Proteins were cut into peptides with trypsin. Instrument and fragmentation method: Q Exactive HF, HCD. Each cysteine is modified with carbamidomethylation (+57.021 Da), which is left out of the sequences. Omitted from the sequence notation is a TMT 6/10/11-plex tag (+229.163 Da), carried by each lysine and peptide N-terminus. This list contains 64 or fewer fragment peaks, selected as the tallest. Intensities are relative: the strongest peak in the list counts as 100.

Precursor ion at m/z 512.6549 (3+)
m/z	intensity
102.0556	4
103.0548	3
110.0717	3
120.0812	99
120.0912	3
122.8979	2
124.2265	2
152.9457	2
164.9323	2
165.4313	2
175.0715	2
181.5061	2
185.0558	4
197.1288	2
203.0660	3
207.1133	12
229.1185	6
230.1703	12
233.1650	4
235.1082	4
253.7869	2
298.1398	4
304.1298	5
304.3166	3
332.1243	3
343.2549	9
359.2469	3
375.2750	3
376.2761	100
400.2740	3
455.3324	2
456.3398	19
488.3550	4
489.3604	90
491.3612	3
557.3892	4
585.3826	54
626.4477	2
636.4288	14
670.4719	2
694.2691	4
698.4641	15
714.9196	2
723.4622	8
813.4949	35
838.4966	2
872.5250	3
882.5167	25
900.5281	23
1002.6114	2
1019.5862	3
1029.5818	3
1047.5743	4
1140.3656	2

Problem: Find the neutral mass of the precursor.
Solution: (m/z − 1.00728) × 3 = 1534.943 Da.

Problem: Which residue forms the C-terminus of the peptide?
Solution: Lysine, symbol K.

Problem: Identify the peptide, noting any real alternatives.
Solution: LLELDSFLK
ID confidence: near certain, 99%
Other possibilities: none

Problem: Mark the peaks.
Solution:
imm(E)	102.0556
imm(F)	120.0812
internal DS-CO	175.0715
internal DS-H2O	185.0558
internal DS	203.0660
internal SF-CO	207.1133
internal LD	229.1185
cleaved tag	230.1703
internal SF	235.1082
b1+	343.2549
y1-NH3+	359.2469
y1+	376.2761
b2+	456.3398
y2+	489.3604
a3+	557.3892
b3+	585.3826
y3+	636.4288
a4+	670.4719
b4+	698.4641
y4+	723.4622
b5+	813.4949
y5+	838.4966
a6+	872.5250
b6-H2O+	882.5167
b6+	900.5281
b7-H2O+	1029.5818

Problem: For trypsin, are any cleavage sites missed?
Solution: No missed sites.

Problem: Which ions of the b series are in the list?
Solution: b1, b2, b3, b4, b5 and b6.